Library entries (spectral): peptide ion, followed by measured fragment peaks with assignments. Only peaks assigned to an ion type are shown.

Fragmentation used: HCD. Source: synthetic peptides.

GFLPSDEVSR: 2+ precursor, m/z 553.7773
BEGIN PEAKS
MZ=902.457|INT=5 y8
MZ=789.373|INT=100 y7
MZ=771.364|INT=1 y7-H2O
MZ=692.321|INT=8 y6
MZ=605.289|INT=3 y5
MZ=544.773|INT=2 precursor-H2O^2
MZ=490.262|INT=2 y4
MZ=451.732|INT=22 y8^2
MZ=395.190|INT=88 y7^2
MZ=386.185|INT=1 y7-H2O^2
MZ=361.219|INT=1 y3
MZ=318.181|INT=11 b3
MZ=205.097|INT=29 b2
MZ=177.102|INT=11 a2
END PEAKS
Confidence: near certain

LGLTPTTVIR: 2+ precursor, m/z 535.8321
BEGIN PEAKS
MZ=957.572|INT=15 y9
MZ=939.562|INT=2 y9-H2O
MZ=900.550|INT=4 y8
MZ=787.467|INT=22 y7
MZ=686.419|INT=100 y6
MZ=669.395|INT=4 y6-NH3
MZ=668.409|INT=4 y6-H2O
MZ=589.367|INT=11 y5
MZ=526.827|INT=2 precursor-H2O^2
MZ=488.319|INT=8 y4
MZ=470.284|INT=3 y9-H2O^2
MZ=441.774|INT=2 y8-H2O^2
MZ=399.224|INT=4 int PTTV
MZ=394.237|INT=3 y7^2
MZ=387.270|INT=3 y3
MZ=367.234|INT=5 b4-H2O
MZ=343.713|INT=16 y6^2
MZ=300.154|INT=2 int TPT
MZ=288.202|INT=2 y2
MZ=284.197|INT=9 b3
MZ=282.145|INT=3 int TPT-H2O
MZ=272.160|INT=11 int GLT
MZ=271.176|INT=2 y2-NH3
MZ=254.150|INT=6 int GLT-H2O
MZ=215.139|INT=9 int LT
MZ=199.108|INT=3 int TP
MZ=197.129|INT=2 int LT-H2O
MZ=187.144|INT=4 int LT-CO
MZ=175.119|INT=7 y1
MZ=171.113|INT=14 b2
MZ=143.118|INT=4 a2
END PEAKS
Confidence: near certain